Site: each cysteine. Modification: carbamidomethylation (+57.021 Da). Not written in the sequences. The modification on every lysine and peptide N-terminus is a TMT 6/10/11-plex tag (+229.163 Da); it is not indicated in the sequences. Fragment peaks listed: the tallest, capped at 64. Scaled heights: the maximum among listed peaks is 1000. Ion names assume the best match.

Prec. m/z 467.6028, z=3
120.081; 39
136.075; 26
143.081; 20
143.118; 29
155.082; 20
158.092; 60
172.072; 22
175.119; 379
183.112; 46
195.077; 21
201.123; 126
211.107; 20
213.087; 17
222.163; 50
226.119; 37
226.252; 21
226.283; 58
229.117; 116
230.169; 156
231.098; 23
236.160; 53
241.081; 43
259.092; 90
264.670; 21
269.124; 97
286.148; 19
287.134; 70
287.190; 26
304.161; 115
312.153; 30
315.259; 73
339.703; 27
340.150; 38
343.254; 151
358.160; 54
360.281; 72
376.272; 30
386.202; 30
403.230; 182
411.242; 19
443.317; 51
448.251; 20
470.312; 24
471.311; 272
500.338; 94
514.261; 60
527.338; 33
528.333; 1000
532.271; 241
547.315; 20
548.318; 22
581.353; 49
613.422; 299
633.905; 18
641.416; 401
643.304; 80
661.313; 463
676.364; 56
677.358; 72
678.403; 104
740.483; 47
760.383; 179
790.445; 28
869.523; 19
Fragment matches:
b3+: 528.33
y5+: 661.31
b4+: 641.42
y1+: 175.12
a4+: 613.42
b2+: 471.31
y4+: 532.27
y3+: 403.23
y6+: 760.38
cleaved tag: 230.17
b1+: 343.25
int VE-CO: 201.12
int VE: 229.12
y2+: 304.16
a3+: 500.34
int EE: 259.09
y5-H2O+: 643.30
a1+: 315.26
y2-NH3+: 287.13
y1-NH3+: 158.09
y4-H2O+: 514.26
int VEE: 358.16
a2+: 443.32
b5+: 740.48
int EE-H2O: 241.08
int VEE-H2O: 340.15
y3-NH3+: 386.20
int EE-CO: 231.10
int VE-H2O: 211.11
y2-H2O+: 286.15
b6+: 869.52
Match: LQGLVEEVER
Certainty: 99%
Alternative assignments: nothing close
Elemental formula: C58[13C]4H106N15[15N]O20 | Calculated mass: 1399.7874 Da | Matched intensity: 80% | Backbone bonds with an ion: 9 of 9 | Protein match: HAUS augmin-like complex subunit 5 (HAUS5, O94927) | Location: 322-331 | Taxon: Homo sapiens | Measured neutral mass: 1399.787 Da

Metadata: Origin (species): Homo sapiens. Conditions of this sample: strain: SaOS-2; material: osteosarcoma cells; tmt mix: MST4 overexpression and empty vector control, three replicates each. Peptides were generated by digestion with trypsin. Spectra were recorded on Orbitrap Fusion using HCD fragmentation.